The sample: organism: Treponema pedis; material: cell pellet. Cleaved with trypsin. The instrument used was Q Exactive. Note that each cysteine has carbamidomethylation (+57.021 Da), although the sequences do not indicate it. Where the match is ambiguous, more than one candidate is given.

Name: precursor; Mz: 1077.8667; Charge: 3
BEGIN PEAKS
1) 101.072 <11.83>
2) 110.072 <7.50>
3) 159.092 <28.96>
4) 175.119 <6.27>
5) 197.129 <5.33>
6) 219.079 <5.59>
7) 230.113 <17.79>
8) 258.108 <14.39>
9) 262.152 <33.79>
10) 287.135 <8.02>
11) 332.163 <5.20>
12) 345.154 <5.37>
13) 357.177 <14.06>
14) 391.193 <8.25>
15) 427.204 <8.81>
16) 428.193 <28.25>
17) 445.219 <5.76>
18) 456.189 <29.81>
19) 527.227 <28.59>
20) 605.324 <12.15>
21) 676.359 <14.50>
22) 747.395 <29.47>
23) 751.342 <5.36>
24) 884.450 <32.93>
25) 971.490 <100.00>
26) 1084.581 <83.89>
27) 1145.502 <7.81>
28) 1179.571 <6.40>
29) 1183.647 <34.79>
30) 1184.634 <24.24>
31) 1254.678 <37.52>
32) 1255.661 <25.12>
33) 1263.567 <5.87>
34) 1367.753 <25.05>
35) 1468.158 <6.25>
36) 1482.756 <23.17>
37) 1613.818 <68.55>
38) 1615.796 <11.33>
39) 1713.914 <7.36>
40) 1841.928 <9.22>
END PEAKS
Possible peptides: {"QTGWAM(+15.99)LASNSVQEVMDLAVISHAATLESR": "confident"}
Mods: oxidation on M6 | Molecular formula: C137H223N39O47S2 | Mass error: +2.6 ppm | Intensity explained: 81% | Bond coverage: 16 of 29 | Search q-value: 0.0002 | Source protein: Pyruvate ferredoxin/flavodoxin oxidoreductase (TPE_0803, S6A867) | Precursor neutral mass: 3230.578 Da
Identified fragments:
BEGIN PEAKS
1) 101.072 <11.83> "a1"
2) 110.072 <7.50> "imm(H)"
3) 159.092 <28.96> "imm(W)"
4) 175.119 <6.27> "y1"
5) 197.129 <5.33> "unknown"
6) 219.079 <5.59> "AM(+15.99) internal"
7) 230.113 <17.79> "b2"
8) 258.108 <14.39> "QE internal"
9) 262.152 <33.79> "y2"
10) 287.135 <8.02> "b3"
11) 332.163 <5.20> "AM(+15.99)L internal"
12) 345.154 <5.37> "TGW internal"
13) 357.177 <14.06> "VQE internal"
14) 391.193 <8.25> "y3"
15) 427.204 <8.81> "unknown"
16) 428.193 <28.25> "unknown"
17) 445.219 <5.76> "unknown"
18) 456.189 <29.81> "b4-NH3"
19) 527.227 <28.59> "b5-NH3"
20) 605.324 <12.15> "y5"
21) 676.359 <14.50> "y6"
22) 747.395 <29.47> "y7"
23) 751.342 <5.36> "unknown"
24) 884.450 <32.93> "y8"
25) 971.490 <100.00> "y9"
26) 1084.581 <83.89> "y10"
27) 1145.502 <7.81> "b11-H2O"
28) 1179.571 <6.40> "unknown"
29) 1183.647 <34.79> "y11"
30) 1184.634 <24.24> "unknown"
31) 1254.678 <37.52> "y12"
32) 1255.661 <25.12> "unknown"
33) 1263.567 <5.87> "unknown"
34) 1367.753 <25.05> "y13"
35) 1468.158 <6.25> "unknown"
36) 1482.756 <23.17> "unknown"
37) 1613.818 <68.55> "y15"
38) 1615.796 <11.33> "unknown"
39) 1713.914 <7.36> "unknown"
40) 1841.928 <9.22> "y17"
END PEAKS